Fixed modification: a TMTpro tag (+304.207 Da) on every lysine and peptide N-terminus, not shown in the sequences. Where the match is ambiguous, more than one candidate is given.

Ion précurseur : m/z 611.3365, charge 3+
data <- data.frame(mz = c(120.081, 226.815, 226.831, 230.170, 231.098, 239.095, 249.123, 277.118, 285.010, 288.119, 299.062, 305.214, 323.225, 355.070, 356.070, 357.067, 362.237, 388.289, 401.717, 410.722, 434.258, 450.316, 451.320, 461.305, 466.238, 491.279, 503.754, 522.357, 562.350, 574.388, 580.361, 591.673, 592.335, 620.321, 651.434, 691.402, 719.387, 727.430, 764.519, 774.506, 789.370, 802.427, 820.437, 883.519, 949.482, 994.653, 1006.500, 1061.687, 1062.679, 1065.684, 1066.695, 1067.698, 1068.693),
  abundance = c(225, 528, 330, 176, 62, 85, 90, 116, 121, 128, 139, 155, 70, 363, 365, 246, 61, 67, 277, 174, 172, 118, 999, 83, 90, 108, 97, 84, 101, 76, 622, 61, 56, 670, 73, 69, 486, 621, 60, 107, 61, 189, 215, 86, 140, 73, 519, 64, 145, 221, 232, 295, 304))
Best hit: EGEVTEGVFEK
Confidence: confident
Lower-ranked matches: none close
Precursor mass error: +0.9 ppm
Explained intensity: 52%
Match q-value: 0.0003
Neutral mass: 1830.988 Da
Ion assignments:
451.320,y1 +K
580.361,y2 +E
727.430,y3 +F
883.519,y5 +GV
434.258,b1 +E
491.279,b2 +G
620.321,b3 +E
719.387,b4 +V
820.437,b5 +T
949.482,b6 +E
1006.500,b7 +G
562.350,y2-H2O
802.427,b5-H2O
231.098,int TE
249.123,int FE-CO
277.118,int FE
288.119,int TEG
120.081,imm F
305.214,intact tag

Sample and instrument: Digestion enzyme: trypsin. The experiment used Orbitrap Fusion Lumos as its mass spectrometer.